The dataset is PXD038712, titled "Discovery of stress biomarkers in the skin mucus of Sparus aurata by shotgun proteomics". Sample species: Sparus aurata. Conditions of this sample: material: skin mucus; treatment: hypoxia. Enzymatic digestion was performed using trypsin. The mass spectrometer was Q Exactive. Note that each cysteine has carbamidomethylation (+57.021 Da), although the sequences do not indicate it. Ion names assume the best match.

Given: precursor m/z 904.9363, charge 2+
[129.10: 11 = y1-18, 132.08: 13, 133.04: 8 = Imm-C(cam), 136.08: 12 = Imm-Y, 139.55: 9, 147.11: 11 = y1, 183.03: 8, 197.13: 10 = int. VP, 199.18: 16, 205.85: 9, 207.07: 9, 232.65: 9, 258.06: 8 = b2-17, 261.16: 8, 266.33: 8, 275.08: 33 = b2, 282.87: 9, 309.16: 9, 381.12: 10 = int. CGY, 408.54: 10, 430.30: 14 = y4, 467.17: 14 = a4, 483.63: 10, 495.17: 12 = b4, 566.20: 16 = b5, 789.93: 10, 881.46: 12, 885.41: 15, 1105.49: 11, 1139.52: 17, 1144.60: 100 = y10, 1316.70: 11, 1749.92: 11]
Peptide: NCGYAVPTQCIDGILK, 90%
Modifications: only the fixed ones; Molecular formula: C77H125N21O25S2; Calculated monoisotopic mass: 1807.8597 Da; Mass error: -0.9 ppm; Share of listed intensity explained: 55%; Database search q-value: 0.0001; Protein: Beta-2-glycoprotein 1 (APOH, A0A671UE40); Protein's organism: Sparus aurata; Precursor neutral mass: 1807.858 Da